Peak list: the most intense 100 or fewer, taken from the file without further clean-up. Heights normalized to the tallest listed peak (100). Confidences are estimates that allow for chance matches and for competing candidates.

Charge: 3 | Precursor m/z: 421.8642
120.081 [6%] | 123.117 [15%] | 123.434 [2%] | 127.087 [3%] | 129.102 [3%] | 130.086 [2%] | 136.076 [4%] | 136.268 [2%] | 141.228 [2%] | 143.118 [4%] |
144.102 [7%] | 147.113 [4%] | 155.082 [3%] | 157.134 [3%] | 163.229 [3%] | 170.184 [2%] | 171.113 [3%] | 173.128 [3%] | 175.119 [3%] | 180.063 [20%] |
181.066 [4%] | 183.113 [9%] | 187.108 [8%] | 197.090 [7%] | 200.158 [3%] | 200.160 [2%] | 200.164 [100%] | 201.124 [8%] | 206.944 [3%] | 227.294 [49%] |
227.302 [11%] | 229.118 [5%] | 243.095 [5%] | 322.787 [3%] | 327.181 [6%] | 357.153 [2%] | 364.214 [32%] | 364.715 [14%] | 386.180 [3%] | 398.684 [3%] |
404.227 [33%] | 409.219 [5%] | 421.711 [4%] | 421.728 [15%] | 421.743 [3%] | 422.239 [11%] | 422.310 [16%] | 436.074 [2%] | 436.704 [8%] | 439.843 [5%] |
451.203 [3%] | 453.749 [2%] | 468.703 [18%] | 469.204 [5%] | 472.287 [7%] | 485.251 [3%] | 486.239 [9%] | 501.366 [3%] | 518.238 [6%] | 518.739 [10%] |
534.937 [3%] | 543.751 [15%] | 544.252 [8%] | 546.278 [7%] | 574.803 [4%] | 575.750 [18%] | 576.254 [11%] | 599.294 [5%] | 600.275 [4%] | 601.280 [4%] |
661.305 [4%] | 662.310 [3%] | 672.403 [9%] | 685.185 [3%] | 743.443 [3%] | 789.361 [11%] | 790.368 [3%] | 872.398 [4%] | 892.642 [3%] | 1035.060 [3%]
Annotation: 175.119 y1, 409.219 y3, 546.278 y4, 661.305 y5, 789.361 y6, 468.703 y7²⁺, 518.238 y8²⁺, 575.750 y9²⁺, 229.118 b2, 386.180 y6-H2O²⁺, 872.398 y7-CH4SO, 436.704 y7-CH4SO²⁺, 486.239 y8-CH4SO²⁺, 543.751 y9-CH4SO²⁺, 201.124 a2, 120.081 immonium F, 469.204 y7²⁺ iso1, 544.252 y9-CH4SO²⁺ iso1, 576.254 y9²⁺ iso1, 662.310 y5 iso1, 790.368 y6 iso1
Proposed sequence: LDVM[+15.9949]QDHFSR [99%]
Calculated mass: 1262.5714 Da; Precursor mass error: -0.5 ppm; Backbone bonds with an ion: 8 of 9; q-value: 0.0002; Observed mass: 1262.571 Da; Cleavage: one end was not made by the enzyme

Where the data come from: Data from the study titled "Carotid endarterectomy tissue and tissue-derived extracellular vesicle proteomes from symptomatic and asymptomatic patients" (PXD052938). The origin of the sample is Homo sapiens. Digestion of the proteins employed trypsin. Measured on Orbitrap Exploris 480 (HCD).